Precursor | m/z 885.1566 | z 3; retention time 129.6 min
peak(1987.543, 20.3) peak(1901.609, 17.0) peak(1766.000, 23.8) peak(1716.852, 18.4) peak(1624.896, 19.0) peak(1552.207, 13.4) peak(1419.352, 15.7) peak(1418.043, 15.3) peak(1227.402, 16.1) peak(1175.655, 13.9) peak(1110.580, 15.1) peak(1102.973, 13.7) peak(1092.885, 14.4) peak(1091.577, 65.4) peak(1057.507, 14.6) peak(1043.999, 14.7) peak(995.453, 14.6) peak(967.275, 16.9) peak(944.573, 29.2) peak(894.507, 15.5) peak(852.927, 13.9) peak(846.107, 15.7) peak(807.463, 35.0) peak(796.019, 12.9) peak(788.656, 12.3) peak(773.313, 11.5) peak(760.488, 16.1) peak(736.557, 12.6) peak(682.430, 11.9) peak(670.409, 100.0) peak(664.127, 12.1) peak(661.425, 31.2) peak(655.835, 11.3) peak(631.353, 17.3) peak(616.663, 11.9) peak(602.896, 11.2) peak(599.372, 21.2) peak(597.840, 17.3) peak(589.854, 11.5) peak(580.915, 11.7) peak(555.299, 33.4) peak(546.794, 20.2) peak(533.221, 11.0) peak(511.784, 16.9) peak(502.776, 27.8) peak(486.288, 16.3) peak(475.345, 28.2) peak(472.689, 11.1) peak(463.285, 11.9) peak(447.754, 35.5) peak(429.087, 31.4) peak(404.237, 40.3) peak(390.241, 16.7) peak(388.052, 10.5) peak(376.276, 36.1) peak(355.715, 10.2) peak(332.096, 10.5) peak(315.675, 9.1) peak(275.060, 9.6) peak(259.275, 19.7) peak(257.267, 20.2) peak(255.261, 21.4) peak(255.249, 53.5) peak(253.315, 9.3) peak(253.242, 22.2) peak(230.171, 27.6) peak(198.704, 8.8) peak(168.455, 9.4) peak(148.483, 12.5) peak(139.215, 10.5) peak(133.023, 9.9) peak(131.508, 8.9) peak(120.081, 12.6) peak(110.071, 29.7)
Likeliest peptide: [+229.1629]-QQLAHSQSLFPENPSVWVK[+229.1629] [near certain, 99%]
Chemical formula: C116[13C]8H191N29[15N]2O33 | Precursor error: +1.9 ppm | Matched intensity: 43% | Organism: Cyprinodon variegatus | Measured neutral mass: 2652.448 Da | Order taken from the database: Q1-Q2, L9-N13, P14-S15
Fragment matches:
376.276,y1
475.345,y2
661.425,y3
760.488,y4
944.573,y6
486.288,b2
599.372,b3
670.409,b4
807.463,b5
404.237,b5++
894.507,b6
447.754,b6++
511.784,b7++
555.299,b8++
502.776,b7-H2O++
1091.577,b8-H2O
110.071,H immonium
120.081,F immonium
230.171,cleaved tag

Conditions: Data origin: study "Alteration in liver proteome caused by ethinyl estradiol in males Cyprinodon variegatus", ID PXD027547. Sample source (organism): Cyprinodon variegatus. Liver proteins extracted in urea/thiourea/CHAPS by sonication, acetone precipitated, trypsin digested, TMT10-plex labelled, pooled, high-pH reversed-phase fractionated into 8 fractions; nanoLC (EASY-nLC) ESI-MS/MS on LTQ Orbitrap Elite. Recorded for this sample: run type: fraction series; material: liver; sex: male; TMT mix: 5 ethinyl estradiol 100 ng/L pools and 5 solvent control (DMSO) pools; time: 7 days exposure. Digestion protease: trypsin. The data come from LTQ Orbitrap Elite.